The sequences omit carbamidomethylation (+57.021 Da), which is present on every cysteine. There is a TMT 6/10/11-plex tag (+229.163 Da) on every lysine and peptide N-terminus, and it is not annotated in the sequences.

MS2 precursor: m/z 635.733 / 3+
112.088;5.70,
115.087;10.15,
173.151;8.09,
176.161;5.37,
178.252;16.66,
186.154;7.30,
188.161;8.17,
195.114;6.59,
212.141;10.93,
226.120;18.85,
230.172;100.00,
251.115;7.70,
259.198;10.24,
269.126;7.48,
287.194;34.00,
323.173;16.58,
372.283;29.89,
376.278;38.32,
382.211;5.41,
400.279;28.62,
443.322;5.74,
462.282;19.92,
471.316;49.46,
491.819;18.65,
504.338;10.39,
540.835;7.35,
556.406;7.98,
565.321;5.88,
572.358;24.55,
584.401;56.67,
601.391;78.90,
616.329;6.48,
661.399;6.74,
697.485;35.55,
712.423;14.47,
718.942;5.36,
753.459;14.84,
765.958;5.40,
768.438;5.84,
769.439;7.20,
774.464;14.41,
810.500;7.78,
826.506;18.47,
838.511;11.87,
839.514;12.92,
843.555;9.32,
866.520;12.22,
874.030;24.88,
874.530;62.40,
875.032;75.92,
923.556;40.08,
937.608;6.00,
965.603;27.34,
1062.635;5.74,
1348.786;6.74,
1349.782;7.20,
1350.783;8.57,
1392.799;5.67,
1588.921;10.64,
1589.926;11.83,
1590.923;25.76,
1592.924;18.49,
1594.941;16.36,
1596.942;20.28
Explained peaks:
376.278,y1
504.338,y2
601.391,y3
826.506,y5
923.556,y6
462.282,y6^2
661.399,y9^2
753.459,y11^2
287.194,b1
400.279,b2
471.316,b3
584.401,b4
697.485,b5
491.819,b7^2
712.423,y4-NH3
1062.635,y7-NH3
965.603,b7-NH3
259.198,a1
372.283,a2
443.322,a3
556.406,a4
195.114,internal-PP
226.120,internal-PQ
323.173,internal-PPQ
112.088,imm R-NH3
230.172,tag ion
Candidate: GIALLERPPQPQK [0.99]
Modified residues: only the fixed ones | Monoisotopic mass: 1904.1613 Da | Explained intensity: 57% | Cleavages seen: 10 of 12 | From protein: CRISPR-associated exonuclease Cas4 (Dhaf_3932, B8FSF9) | Location: 142-154 | Species: Desulfitobacterium hafniense | Measured neutral mass: 1904.177 Da | Order not fixed by the main ion series: E6-R7, P9-Q10

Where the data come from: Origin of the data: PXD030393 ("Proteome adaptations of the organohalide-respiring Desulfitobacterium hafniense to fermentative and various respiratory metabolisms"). Biological source: Desulfitobacterium hafniense DCB-2. Sample conditions: strain: DCB-2; material: cells; extract: OFF-Gel peptide fraction; fraction: 12. Protein cleavage by trypsin. MS instrument: Orbitrap Fusion Lumos | fragmentation: HCD.